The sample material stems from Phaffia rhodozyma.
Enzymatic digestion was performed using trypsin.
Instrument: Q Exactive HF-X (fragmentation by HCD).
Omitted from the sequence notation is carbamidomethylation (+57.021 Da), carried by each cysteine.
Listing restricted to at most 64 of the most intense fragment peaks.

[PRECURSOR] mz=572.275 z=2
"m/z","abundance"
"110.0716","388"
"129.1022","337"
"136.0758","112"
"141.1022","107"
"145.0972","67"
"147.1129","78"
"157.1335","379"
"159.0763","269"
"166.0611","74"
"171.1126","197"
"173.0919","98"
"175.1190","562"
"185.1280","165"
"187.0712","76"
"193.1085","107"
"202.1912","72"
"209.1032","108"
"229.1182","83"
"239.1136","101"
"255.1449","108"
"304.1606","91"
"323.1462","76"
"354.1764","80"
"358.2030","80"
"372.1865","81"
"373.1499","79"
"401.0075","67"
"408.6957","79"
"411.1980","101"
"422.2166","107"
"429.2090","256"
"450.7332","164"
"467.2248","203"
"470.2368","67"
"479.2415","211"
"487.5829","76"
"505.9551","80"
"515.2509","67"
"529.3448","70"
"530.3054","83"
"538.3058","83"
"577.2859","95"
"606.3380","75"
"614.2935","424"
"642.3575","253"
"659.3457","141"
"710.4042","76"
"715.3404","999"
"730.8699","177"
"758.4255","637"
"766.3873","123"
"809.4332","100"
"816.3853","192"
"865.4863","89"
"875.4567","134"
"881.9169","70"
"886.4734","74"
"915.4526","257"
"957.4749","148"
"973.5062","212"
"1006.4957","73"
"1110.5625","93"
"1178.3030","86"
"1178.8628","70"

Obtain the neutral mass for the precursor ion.
First m/z − 1.00728, then × 2: 1142.535 Da.

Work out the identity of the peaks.
175.1190 (y1 +R), 304.1606 (y2 +E), 467.2248 (y3 +Y), 614.2935 (y4 +F), 715.3404 (y5 +T), 957.4749 (y6 +K[+114.0429]), 479.2415 (y6^2), 187.0712 (b2 +DA), 429.2090 (b3 +K[+114.0429]), 470.2368 (y6-18^2), 411.1980 (b3-18), 159.0763 (a2), 136.0758 (imm. Y)

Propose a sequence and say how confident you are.
DAK[+114.0429]TFYER
Posterior probability: 99%
Another precursor seems to contribute: AIAHNVHSQVENLQR (3+), giving 185.1280 (b2), 530.3054 (y4), 606.3380 (b6), 659.3457 (y5), 886.4734 (y7), 973.5062 (y8), 1110.5625 (y9)